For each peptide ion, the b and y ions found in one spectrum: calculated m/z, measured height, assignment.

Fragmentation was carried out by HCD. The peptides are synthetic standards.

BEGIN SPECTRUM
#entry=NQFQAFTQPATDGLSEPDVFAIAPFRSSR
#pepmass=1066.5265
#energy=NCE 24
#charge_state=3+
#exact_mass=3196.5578
|peak_mz|Abund|Annotation|
|---:|---:|---:|
|243.1088|403|b2|
|375.2063|53|y6++|
|390.1772|210|b3|
|410.7249|140|y7++|
|502.7854|18|y9++|
|518.2358|105|b4|
|589.2729|175|b5|
|625.8538|18|y11++|
|731.8937|105|y13++|
|736.3413|105|b6|
|837.3890|53|b7|
|839.9310|35|y15++|
|924.9838|263|y17++|
|965.4476|123|b8|
|982.4973|105|y18++|
|1033.0211|88|y19++|
|1068.5397|35|y20++|
|1117.0660|999|y21++|
|1181.0953|158|y22++|
|1231.6191|368|y23++|
|1250.7004|53|y11|
|1305.1533|263|y24++|
|1340.6719|298|y25++|
|1404.7012|158|y26++|
|1406.6335|18|b13|
|1478.2354|105|y27++|
END SPECTRUM

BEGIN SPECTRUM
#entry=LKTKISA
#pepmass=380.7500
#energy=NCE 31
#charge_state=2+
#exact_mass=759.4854
|peak_mz|Abund|Annotation|
|---:|---:|---:|
|177.0870|370|y2|
|242.1863|330|b2|
|290.1711|150|y3|
|324.2080|340|y6++|
|343.2340|979|b3|
|418.2660|220|y4|
|471.3289|250|b4|
|519.3137|999|y5|
|647.4086|410|y6|
END SPECTRUM

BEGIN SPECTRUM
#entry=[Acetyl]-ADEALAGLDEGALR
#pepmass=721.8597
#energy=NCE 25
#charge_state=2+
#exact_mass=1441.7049
|peak_mz|Abund|Annotation|
|---:|---:|---:|
|175.1190|50|y1|
|229.0819|50|b2|
|288.2030|70|y2|
|358.1245|350|b3|
|359.2401|30|y3|
|416.2616|80|y4|
|429.1616|999|b4|
|507.7826|10|y10++|
|542.2457|629|b5|
|545.3042|90|y5|
|613.2828|280|b6|
|660.3311|270|y6|
|670.3043|180|b7|
|773.4152|150|y7|
|783.3883|50|b8|
|830.4366|989|y8|
|901.4738|639|y9|
|1014.5579|240|y10|
|1085.5950|60|y11|
END SPECTRUM

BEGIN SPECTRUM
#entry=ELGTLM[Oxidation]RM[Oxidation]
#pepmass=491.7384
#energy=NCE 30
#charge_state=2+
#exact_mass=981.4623
|peak_mz|Abund|Annotation|
|---:|---:|---:|
|166.0532|70|y1|
|243.1339|140|b2|
|291.6405|130|y4++|
|322.1544|260|y2|
|342.1644|140|y5++|
|370.6751|140|y6++|
|401.2031|60|b4|
|469.1898|749|y3|
|582.2738|500|y4|
|683.3215|140|y5|
|740.3430|999|y6|
END SPECTRUM